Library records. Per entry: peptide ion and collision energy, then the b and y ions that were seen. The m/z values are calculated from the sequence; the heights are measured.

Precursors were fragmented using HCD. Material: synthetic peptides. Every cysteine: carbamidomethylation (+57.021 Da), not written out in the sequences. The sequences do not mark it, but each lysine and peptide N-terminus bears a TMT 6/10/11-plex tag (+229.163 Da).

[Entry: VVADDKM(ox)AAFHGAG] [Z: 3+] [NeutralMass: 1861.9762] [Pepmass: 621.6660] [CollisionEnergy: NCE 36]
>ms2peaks
830.4501;1%[b11^2]  761.9207;81%[b10^2]  729.3980;26%[b5]  688.3864;100%[b9^2]  652.8679;39%[b8^2]
630.2994;3%[y7]  625.3135;3%[y10^2]  617.3493;31%[b7^2]  614.3711;26%[b4]  567.8000;3%[y9^2]
559.2623;4%[y6]  543.8316;50%[b6^2]  499.3441;8%[b3]  488.2252;9%[y5]  428.3070;14%[b2]
341.1568;72%[y4]  329.2386;30%[b1]  204.0979;7%[y3]  147.0764;1%[y2]
END

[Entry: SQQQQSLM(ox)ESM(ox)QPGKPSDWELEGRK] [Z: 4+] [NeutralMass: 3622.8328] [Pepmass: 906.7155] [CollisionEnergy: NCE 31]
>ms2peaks
1305.6306;9%[b9]  1239.6039;27%[b18^2]  1176.5880;9%[b8]  1043.0782;9%[y14^2]  1029.5526;27%[b7]
979.0490;100%[y13^2]  930.5226;9%[y12^2]  916.4686;18%[b6]  903.4645;18%[y19^3]  829.4365;18%[b5]
773.7438;18%[y16^3]  744.7331;9%[y15^3]  723.3829;36%[y10^2]  701.3780;9%[b4]  695.7213;9%[y14^3]
653.0351;45%[y13^3]  573.8271;100%[y7^2]  573.3194;9%[b3]  416.2661;27%[y5^2]  295.2028;18%[y3^2]
END

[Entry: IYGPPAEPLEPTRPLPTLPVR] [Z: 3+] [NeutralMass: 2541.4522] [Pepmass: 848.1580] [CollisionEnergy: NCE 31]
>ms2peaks
1296.7037;22%[b10]  1246.7631;2%[y11]  1184.6775;23%[b20^2]  1167.6611;4%[b9]  1100.6099;86%[y20^2]
1086.6169;20%[b18^2]  1030.0750;8%[b17^2]  1019.0782;48%[y19^2]  990.5675;40%[y18^2]  957.5243;67%[b7]
942.0411;7%[y17^2]  931.0247;4%[b15^2]  892.5615;22%[y8]  857.9962;2%[y15^2]  828.4817;11%[b6]
825.9563;15%[b13^2]  793.4749;100%[y14^2]  688.4064;3%[y12^2]  682.4246;4%[y6]  660.3918;5%[b4]
623.8851;65%[y11^2]  563.3391;36%[b3]  506.3176;34%[b2]  484.3242;2%[y4]  371.2401;6%[y3]
343.2543;62%[b1]  175.1190;36%[y1]
END

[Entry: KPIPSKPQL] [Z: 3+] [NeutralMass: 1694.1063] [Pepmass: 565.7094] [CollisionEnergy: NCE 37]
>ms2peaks
1108.6927;24%[y8]  1011.6400;3%[y7]  981.6497;3%[b5]  898.5559;73%[y6]  801.5032;8%[y5]
797.5649;14%[b3]  714.4711;12%[y4]  684.4809;3%[b2]  669.9575;24%[b6^2]  587.4281;40%[b1]
554.8500;1%[y8^2]  506.3236;2%[y7^2]  491.3285;7%[b5^2]  449.7816;16%[y6^2]  447.8125;1%[b4^2]
399.2861;100%[b3^2]  357.2133;44%[y3]  342.7441;23%[b2^2]  294.2177;78%[b1^2]  260.1605;6%[y2]
END

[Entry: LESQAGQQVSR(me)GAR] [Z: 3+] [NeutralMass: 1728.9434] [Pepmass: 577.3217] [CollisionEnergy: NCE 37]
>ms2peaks
1071.5632;9%[b8]  943.5046;30%[b7]  915.5119;6%[y8]  815.4460;51%[b6]  778.4232;80%[b13^2]
758.4246;55%[b5]  742.9046;20%[b12^2]  714.3939;13%[b11^2]  694.3555;69%[y13^2]  687.3875;100%[b4]
659.3947;22%[y6]  629.8342;71%[y12^2]  586.3182;18%[y11^2]  560.3263;14%[y5]  559.3289;54%[b3]
522.2889;17%[y10^2]  486.7703;12%[y9^2]  473.2943;10%[y4]  472.2969;62%[b2]  458.2596;6%[y8^2]
394.2303;5%[y7^2]  343.2543;32%[b1]  330.2010;11%[y6^2]  303.1775;43%[y3]  280.6668;5%[y5^2]
246.1561;8%[y2]  175.1190;87%[y1]
END

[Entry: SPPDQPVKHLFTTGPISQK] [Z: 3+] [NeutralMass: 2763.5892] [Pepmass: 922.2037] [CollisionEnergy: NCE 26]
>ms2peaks
1457.8314;22%[y11]  1444.8313;5%[b9]  1320.7725;32%[y10]  1307.7723;7%[b8]  1224.7043;71%[y18^2]
1207.6884;54%[y9]  1195.1676;4%[b18^2]  1176.1780;14%[y17^2]  1127.6516;5%[y16^2]  1087.6223;7%[b16^2]
1070.1382;32%[y15^2]  1060.6200;44%[y8]  1006.1089;29%[y14^2]  982.5539;16%[b14^2]  959.5723;33%[y7]
954.0432;11%[b13^2]  950.5145;10%[b7]  908.0483;15%[y12^2]  903.5193;16%[b12^2]  852.9955;27%[b11^2]
801.5032;39%[y5]  779.4613;46%[b10^2]  754.3933;20%[b5]  729.4193;10%[y11^2]  722.9193;61%[b9^2]
704.4504;5%[y4]  654.3898;37%[b8^2]  626.3347;100%[b4]  591.3663;49%[y3]  504.3343;15%[y2]
414.2550;3%[b2]  401.2552;3%[y5^2]  376.2757;61%[y1]  317.2022;86%[b1]
END

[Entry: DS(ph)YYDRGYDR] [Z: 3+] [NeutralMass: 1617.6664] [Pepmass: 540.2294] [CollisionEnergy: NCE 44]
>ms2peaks
554.2463;3%[y8^2]  510.2307;41%[y4]  472.7147;4%[y7^2]  453.2092;7%[y3]  391.1830;5%[y6^2]
345.1971;24%[b1]  333.6695;38%[y5^2]  290.1459;8%[y2]  227.1082;1%[y3^2]  175.1190;100%[y1]
END

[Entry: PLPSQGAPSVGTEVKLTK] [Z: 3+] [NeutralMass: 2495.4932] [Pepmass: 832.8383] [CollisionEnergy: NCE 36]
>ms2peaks
1745.0573;3%[y13]  1616.9988;27%[y11]  1549.8423;4%[b14]  1519.9459;4%[y10]  1450.7739;7%[b13]
1432.9139;4%[y9]  1333.8456;28%[y8]  1321.7313;4%[b12]  1276.8241;6%[y7]  1175.7764;7%[y6]
1163.6622;9%[b10]  1085.6460;7%[y17^2]  1064.5938;8%[b9]  1061.1196;6%[b17^2]  1046.7338;7%[y5]
1029.1040;84%[y16^2]  1010.5958;10%[b16^2]  980.5776;9%[y15^2]  954.0538;17%[b15^2]  947.6653;18%[y4]
937.0616;7%[y14^2]  880.5090;49%[b7]  873.0323;17%[y13^2]  844.5215;8%[y12^2]  809.0030;67%[y11^2]
760.4766;3%[y10^2]  752.4504;16%[b5]  716.9606;7%[y9^2]  667.4264;17%[y8^2]  638.9156;7%[y7^2]
624.3918;10%[b4]  590.4075;21%[y3]  588.3918;6%[y6^2]  523.8705;21%[y5^2]  477.3234;24%[y2]
474.3363;13%[y4^2]  440.3070;100%[b2]  376.2757;52%[y1]  327.2230;4%[b1]
END

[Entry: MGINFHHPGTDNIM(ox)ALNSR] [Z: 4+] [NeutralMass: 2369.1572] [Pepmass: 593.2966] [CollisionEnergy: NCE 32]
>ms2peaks
1066.5454;12%[b7]  929.4865;15%[b6]  832.4142;19%[b13^2]  820.4346;2%[y7]  792.4276;9%[b5]
775.8722;100%[b12^2]  718.8508;21%[b11^2]  707.3505;44%[y6]  661.3373;2%[b10^2]  645.3591;8%[b4]
610.8134;3%[b9^2]  604.2904;4%[y11^2]  582.3027;4%[b8^2]  560.3151;84%[y5]  555.2786;8%[b13^3]
533.7763;23%[b7^2]  531.3162;4%[b3]  517.5839;38%[b12^3]  489.2780;34%[y4]  479.5696;13%[b11^3]
465.2469;8%[b6^2]  418.2321;3%[b2]  410.7209;6%[y7^2]  376.1939;25%[y3]  361.2107;1%[b1]
354.1789;7%[y6^2]  262.1510;3%[y2]  175.1190;5%[y1]
END

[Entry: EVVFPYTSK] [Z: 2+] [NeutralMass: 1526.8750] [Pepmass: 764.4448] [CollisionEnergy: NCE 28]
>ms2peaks
1169.6768;11%[y8]  1152.6139;2%[b8]  1070.6084;19%[y7]  1065.5818;4%[b7]  971.5400;38%[y6]
964.5341;4%[b6]  824.4716;100%[y5]  801.4708;3%[b5]  727.4188;7%[y4]  704.4180;87%[b4]
564.3555;13%[y3]  557.3496;87%[b3]  486.2736;3%[y6^2]  463.3078;16%[y2]  458.2812;58%[b2]
412.7394;3%[y5^2]  376.2757;14%[y1]  359.2128;45%[b1]
END

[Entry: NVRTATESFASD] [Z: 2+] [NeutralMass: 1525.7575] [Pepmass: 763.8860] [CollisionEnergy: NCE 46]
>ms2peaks
1235.6582;6%[b9]  1088.5897;25%[b8]  1001.5577;45%[b7]  771.4675;6%[b5]  700.4304;7%[b4]
697.3673;3%[b11^2]  618.3327;18%[b9^2]  599.3827;16%[b3]  544.7985;64%[b8^2]  501.2825;100%[b7^2]
443.2816;69%[b2]  436.7612;17%[b6^2]  344.2131;93%[b1]  292.1139;4%[y3]  221.0768;70%[y2]
134.0448;40%[y1]
END